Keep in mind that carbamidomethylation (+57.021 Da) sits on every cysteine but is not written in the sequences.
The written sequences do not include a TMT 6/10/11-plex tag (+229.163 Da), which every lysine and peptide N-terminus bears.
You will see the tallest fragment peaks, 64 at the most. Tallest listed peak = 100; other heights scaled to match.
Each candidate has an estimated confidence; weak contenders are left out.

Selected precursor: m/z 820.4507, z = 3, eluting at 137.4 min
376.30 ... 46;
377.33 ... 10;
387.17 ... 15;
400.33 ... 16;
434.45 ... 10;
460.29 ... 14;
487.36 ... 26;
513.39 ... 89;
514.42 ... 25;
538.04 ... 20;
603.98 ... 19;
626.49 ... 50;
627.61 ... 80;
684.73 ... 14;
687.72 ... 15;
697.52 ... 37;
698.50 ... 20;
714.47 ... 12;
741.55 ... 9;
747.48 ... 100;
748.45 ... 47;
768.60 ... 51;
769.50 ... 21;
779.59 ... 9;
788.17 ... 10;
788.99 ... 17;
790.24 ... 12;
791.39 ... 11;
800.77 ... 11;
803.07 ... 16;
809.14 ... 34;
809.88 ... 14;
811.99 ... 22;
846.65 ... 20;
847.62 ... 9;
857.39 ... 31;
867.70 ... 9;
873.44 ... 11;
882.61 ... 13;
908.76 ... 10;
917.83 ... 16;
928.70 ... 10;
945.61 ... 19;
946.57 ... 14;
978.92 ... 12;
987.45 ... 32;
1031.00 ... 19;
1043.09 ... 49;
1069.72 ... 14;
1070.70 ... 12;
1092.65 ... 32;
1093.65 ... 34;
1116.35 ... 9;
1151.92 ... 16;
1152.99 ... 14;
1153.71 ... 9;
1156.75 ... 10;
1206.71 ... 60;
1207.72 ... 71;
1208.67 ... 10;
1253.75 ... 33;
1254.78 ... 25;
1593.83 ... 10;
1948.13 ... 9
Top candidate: AVSPYPTFNPSSDVAALHK (confidence 99%)
PTMs: only the fixed ones; Molecular formula: C107[13C]8H177N25[15N]2O32; Calculated mass: 2458.3262 Da; Precursor error: +1.7 ppm; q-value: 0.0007; Protein match: Annexin A1 (ANXA1, P04083); Residues: 35-53; Taxon: Homo sapiens; Measured neutral mass: 2458.330 Da; Termini: one end was not made by the enzyme; Residues the ladder does not order: A1-V2, P4-Y5, P6-T7, S12-D13
Matched peaks: 376.30: y1, 377.33: y1+i, 400.33: b2, 434.45: y6(2+), 487.36: b3, 513.39: y2, 514.42: y2+i, 603.98: b9(2+), 626.49: y3, 627.61: y10(2+), 684.73: y11(2+), 687.72: y17(3+), 697.52: y4, 698.50: y4+i, 747.48: b5, 748.45: b5+i, 768.60: y5, 769.50: y5+i, 788.17: b13-H2O(2+), 846.65: b14(2+), 857.39: y14(2+), 867.70: y6, 908.76: b16-H2O(2+), 917.83: b16(2+), 945.61: b7, 946.57: b7+i, 987.45: y16(2+), 1031.00: y17(2+), 1069.72: y8, 1092.65: b8, 1156.75: y9, 1206.71: b9, 1253.75: y10, 1254.78: y10+i

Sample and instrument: The biological material was derived from Homo sapiens. Sample details: run type: fraction series; strain: Jurkat; material: cells; health: T-cell acute lymphoblastic leukemia cell line; time: 4 hours; tmt channels: vehicle (DMSO) x3, ALV1 1 µM, ALV2 1 µM; fraction: 14. Peptides were produced with trypsin as the protease. Data were collected with CID fragmentation on Orbitrap Fusion Lumos. Fragments were measured at unit resolution, so match them within 0.5 m/z.